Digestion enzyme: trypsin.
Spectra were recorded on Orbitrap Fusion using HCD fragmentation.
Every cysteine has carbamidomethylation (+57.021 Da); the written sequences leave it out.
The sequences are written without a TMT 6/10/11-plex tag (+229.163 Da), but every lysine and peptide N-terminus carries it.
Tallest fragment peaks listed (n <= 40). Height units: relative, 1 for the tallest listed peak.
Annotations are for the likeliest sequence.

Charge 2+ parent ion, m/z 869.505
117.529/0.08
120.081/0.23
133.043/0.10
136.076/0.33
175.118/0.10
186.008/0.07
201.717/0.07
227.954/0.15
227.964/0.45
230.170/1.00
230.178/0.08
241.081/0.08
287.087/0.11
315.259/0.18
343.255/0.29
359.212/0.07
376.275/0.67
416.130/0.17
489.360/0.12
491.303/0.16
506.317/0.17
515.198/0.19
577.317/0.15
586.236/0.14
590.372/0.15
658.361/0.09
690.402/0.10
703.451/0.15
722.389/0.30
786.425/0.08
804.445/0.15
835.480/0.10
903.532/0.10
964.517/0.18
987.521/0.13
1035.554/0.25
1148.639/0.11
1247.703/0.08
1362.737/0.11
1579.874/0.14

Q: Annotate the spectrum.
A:
136.076  immonium Y
230.170  intact tag
315.259  a1
343.255  b1
376.275  y1
491.303  y2
506.317  b2
590.372  y3
703.451  y4
722.389  b4
835.480  b5
903.532  y6
964.517  b6
1035.554  b7
1148.639  b8
1247.703  b9
1362.737  b10

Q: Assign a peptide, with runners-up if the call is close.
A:
#1 IYSELEAIVDK	very strong, 99%

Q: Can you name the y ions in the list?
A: y1, y2, y3, y4 and y6.